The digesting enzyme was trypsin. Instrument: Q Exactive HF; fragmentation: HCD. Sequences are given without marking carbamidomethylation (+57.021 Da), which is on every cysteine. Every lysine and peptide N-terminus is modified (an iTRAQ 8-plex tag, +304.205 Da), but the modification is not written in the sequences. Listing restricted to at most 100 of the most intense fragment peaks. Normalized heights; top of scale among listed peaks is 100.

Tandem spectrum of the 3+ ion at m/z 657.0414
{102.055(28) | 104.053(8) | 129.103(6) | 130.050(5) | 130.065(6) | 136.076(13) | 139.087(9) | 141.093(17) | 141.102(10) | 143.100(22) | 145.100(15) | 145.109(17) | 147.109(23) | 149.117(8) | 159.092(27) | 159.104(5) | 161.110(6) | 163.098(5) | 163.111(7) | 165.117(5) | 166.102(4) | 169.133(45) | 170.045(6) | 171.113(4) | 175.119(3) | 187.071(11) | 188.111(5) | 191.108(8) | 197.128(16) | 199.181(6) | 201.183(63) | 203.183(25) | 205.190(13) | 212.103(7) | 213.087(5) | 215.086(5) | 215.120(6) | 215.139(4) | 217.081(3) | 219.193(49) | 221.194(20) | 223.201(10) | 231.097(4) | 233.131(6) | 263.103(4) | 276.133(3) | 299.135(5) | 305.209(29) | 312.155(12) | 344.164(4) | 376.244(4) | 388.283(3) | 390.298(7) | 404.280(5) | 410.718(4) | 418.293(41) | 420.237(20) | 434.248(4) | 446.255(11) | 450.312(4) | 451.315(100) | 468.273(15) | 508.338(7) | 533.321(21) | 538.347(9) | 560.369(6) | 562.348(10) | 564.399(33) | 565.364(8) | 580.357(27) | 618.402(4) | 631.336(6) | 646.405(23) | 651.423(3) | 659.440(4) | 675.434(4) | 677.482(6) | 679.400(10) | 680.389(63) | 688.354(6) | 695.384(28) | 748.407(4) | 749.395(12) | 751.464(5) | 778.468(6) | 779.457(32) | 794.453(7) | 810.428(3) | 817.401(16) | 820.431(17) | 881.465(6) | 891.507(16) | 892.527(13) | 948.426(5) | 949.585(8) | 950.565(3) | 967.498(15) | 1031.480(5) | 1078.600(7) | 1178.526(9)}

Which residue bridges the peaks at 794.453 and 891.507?
A difference of 97.054 is observed; it matches proline (P), residue mass 97.053.

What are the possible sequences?
  IFN[Deamidated]VLGEPVDEK | almost certain

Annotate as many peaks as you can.
451.32 y1 | 680.39 b3 | 418.29 b1 | 779.46 b4 | 305.21 tag ion | 695.38 y3 | 102.06 imm. E | 580.36 y2 | 891.51 y5 | 312.16 internal PVD | 446.26 y5^2+ | 562.35 y2-18 | 565.36 b2 | 390.30 a1 | 794.45 y4 | 1078.60 b7 | 751.46 a4

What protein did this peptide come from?
ATP synthase subunit beta (atpD, B0JFM7), residues 99 to 110.

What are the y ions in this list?
y1, y2, y3, y4 and y5.